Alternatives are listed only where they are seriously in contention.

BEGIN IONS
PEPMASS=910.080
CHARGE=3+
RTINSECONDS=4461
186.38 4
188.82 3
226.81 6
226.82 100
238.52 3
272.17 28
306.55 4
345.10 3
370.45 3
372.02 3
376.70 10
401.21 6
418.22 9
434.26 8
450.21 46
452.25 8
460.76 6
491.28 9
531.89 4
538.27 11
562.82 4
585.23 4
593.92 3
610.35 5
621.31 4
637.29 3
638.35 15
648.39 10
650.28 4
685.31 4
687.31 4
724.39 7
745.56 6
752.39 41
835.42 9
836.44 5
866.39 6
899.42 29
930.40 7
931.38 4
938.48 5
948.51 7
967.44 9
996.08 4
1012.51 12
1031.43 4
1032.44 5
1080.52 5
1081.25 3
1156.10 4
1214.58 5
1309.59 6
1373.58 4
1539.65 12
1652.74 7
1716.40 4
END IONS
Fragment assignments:
272.17	y2
345.10	internal-DDGG
401.21	y3
434.26	b1
491.28	b2
538.27	y4
610.35	a3
621.31	y5-CH4SO
638.35	b3
650.28	y11-NH3^2
685.31	y5
687.31	y12^2
724.39	a4
752.39	b4
866.39	y7-CH4SO
899.42	b5
930.40	y7
948.51	b6-CH4SO
967.44	y8-CH4SO
1012.51	b6
1031.43	y8
1032.44	y8+i
1309.59	y12-CH4SO
1373.58	y12
1539.65	y14-CH4SO
1652.74	y15-CH4SO
Top hit: (+304.21)-EGFNM(+15.99)ILDDGGDLTNMM(+15.99)HEPR - 95%
Modified residues: a TMTpro tag on the N-terminus, oxidation on M5 and oxidation on M17
Elemental formula: C107[13C]7H179N29[15N]2O40S3
Monoisotopic mass: 2727.2263 Da
Intensity explained: 47%
Backbone bonds with an ion: 13 of 20
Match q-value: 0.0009
Species: Bdellovibrio bacteriovorus
Residues the ladder does not order: L7-D9, G10-L13, N15-M16, P20-R21

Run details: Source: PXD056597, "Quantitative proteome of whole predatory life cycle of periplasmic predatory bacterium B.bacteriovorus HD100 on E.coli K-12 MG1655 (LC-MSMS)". Sample organism: Bdellovibrio bacteriovorus HD100. Recorded for this sample: strain: HD100 and K-12 MG1655; material: cell pellet; genotype: wild type; medium: Ca/HEPES buffer. Digestion of the proteins employed trypsin. Mass spectrometer used: Orbitrap Fusion Lumos.